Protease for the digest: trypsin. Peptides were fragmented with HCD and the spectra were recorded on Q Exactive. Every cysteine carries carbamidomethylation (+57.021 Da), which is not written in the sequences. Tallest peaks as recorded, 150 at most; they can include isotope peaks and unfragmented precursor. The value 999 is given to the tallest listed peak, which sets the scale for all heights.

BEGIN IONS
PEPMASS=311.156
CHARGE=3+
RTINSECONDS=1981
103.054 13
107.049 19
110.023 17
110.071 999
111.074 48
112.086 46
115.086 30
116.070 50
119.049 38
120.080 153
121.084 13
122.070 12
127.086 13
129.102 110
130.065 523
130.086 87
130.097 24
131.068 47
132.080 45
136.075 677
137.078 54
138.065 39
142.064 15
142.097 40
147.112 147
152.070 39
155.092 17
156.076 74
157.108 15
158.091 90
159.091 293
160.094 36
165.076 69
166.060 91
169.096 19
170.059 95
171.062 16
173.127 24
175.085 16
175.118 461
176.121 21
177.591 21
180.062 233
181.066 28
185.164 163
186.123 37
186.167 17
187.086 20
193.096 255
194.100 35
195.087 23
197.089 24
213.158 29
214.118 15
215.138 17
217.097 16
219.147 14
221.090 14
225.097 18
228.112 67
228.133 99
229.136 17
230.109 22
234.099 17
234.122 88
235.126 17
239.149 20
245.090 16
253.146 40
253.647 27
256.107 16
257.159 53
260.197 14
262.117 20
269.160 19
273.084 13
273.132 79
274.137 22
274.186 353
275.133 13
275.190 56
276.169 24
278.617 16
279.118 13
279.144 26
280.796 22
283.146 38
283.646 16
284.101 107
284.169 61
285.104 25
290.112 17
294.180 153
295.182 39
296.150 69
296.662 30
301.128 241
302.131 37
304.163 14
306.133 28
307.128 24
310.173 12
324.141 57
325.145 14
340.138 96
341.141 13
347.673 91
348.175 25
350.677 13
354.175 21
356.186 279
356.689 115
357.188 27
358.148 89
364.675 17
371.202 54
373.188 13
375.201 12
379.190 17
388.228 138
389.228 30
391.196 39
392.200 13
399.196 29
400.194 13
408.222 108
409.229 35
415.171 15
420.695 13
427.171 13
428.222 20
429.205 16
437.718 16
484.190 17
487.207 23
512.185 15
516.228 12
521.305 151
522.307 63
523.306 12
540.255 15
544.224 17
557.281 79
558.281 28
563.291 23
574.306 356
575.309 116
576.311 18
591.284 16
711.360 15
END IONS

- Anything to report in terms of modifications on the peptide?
  No, none to report.

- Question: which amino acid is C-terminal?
  Residue: arginine (R).

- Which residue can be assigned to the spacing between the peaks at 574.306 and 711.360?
  The distance between the peaks is 137.054, which fits the residue mass of histidine (H), 137.059.

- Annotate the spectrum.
  110.071 [imm. H], 111.074 [imm. H M+1], 112.086 [imm. R-NH3], 136.075 [imm. Y], 137.078 [imm. Y M+1], 157.108 [y1-H2O], 158.091 [y1-NH3], 159.091 [imm. W], 160.094 [imm. W M+1], 175.118 [y1], 176.121 [y1 M+1], 186.123 [internal-NV-CO], 193.096 [a2], 194.100 [a2 M+1], 214.118 [internal-NV], 221.090 [b2], 257.159 [y2-NH3], 273.132 [internal-YH-CO], 274.137 [internal-YH-CO M+1], 274.186 [y2], 275.190 [y2 M+1], 279.144 [y4-NH3²⁺], 296.150 [internal-HW-CO], 301.128 [internal-YH], 302.131 [internal-YH M+1], 324.141 [internal-HW], 325.145 [internal-HW M+1], 340.138 [b3-H2O], 341.141 [b3-H2O M+1], 347.673 [y5-NH3²⁺], 348.175 [y5-NH3²⁺ M+1], 356.186 [y5²⁺], 356.689 [y5²⁺ M+1], 357.188 [y5²⁺ M+2], 358.148 [b3], 371.202 [y3-NH3], 388.228 [y3], 389.228 [y3 M+1], 400.194 [internal-WNV], 429.205 [y6-NH3²⁺], 437.718 [y6²⁺], 487.207 [internal-YHW], 516.228 [a4], 544.224 [b4], 557.281 [y4-NH3], 558.281 [y4-NH3 M+1], 574.306 [y4], 575.309 [y4 M+1], 576.311 [y4 M+2], 711.360 [y5]

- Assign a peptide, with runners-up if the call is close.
  GYHWNVR
Conf.: confident

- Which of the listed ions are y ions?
  y1, y2, y3, y4, y5 and y6.

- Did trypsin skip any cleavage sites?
  The peptide contains none.

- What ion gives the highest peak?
  The peak at m/z 110.071 is assigned to imm. H, which represents the immonium ion of histidine.